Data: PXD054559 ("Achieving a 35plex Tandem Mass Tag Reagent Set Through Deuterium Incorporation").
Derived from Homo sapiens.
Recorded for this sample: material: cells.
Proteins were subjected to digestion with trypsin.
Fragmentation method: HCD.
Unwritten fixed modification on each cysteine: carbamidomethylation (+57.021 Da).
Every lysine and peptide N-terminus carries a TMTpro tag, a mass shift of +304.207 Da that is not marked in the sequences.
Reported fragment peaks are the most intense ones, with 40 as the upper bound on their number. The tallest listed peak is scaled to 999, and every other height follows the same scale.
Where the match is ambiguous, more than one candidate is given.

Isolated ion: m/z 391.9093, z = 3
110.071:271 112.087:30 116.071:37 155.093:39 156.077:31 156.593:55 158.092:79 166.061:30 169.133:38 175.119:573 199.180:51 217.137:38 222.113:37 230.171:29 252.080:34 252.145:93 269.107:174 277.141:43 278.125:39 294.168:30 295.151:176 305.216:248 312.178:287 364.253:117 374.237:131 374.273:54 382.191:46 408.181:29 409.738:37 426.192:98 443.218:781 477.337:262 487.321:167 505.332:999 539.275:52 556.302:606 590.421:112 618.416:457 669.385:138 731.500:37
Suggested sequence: SLLIMHR
Confidence: confident, 99%
Runners-up: none in contention
Molecular formula: C46[13C]7H93N13[15N]2O12S; Monoisotopic mass: 1172.7024 Da; Precursor mass error: +3.1 ppm; Matched intensity: 89%; Source protein: Amidophosphoribosyltransferase (PPAT, Q06203); Species: Homo sapiens; Cleavage: one end was not made by the enzyme
Ion assignments: 175.119 -> y1 | 312.178 -> y2 | 156.593 -> y2++ | 443.218 -> y3 | 222.113 -> y3++ | 556.302 -> y4 | 669.385 -> y5 | 505.332 -> b2 | 618.416 -> b3 | 731.500 -> b4 | 158.092 -> y1-NH3 | 294.168 -> y2-H2O | 295.151 -> y2-NH3 | 426.192 -> y3-NH3 | 539.275 -> y4-NH3 | 487.321 -> b2-H2O | 364.253 -> a1 | 477.337 -> a2 | 590.421 -> a3 | 269.107 -> internal MH | 382.191 -> internal IMH | 110.071 -> imm. H | 112.087 -> imm. R-NH3 | 305.216 -> cleaved tag